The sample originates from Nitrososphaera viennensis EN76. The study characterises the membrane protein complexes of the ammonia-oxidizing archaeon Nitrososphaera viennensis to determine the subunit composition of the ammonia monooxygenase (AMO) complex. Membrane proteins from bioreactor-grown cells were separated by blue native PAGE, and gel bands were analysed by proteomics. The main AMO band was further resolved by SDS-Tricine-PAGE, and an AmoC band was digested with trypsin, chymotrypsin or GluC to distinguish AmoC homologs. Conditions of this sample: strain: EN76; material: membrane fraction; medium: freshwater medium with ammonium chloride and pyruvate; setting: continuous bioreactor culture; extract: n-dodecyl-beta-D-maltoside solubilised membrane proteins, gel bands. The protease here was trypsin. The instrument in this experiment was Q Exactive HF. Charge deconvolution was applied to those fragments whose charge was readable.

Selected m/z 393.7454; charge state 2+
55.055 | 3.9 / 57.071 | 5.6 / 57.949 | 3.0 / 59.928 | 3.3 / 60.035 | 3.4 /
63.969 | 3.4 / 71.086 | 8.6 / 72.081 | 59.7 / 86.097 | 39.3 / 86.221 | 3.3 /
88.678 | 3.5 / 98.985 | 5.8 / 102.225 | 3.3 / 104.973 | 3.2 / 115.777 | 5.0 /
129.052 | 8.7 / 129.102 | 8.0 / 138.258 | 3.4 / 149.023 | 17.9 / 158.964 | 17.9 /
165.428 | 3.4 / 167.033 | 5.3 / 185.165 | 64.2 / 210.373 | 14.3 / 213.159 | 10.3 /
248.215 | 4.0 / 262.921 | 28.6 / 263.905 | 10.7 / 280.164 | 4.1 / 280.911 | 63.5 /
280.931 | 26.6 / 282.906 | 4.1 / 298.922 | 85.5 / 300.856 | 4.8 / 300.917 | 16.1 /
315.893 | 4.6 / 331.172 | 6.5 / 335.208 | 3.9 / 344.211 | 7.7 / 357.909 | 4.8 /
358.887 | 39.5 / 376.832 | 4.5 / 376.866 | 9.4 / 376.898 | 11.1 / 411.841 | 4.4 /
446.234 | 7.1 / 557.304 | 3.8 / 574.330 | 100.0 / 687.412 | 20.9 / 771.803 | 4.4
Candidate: VLSSRPK
Probability: 60%
What each peak is: 574.330 (y_5), 185.165 (a_2), 72.081 (V immonium), 86.097 (L/I immonium), 687.412 (y_6), 213.159 (b_2), 129.102 (y_1-H2O), 344.211 (y_6++), 331.172 (internal-SSR), 335.208 (y_6-H2O++), 557.304 (y_5-NH3)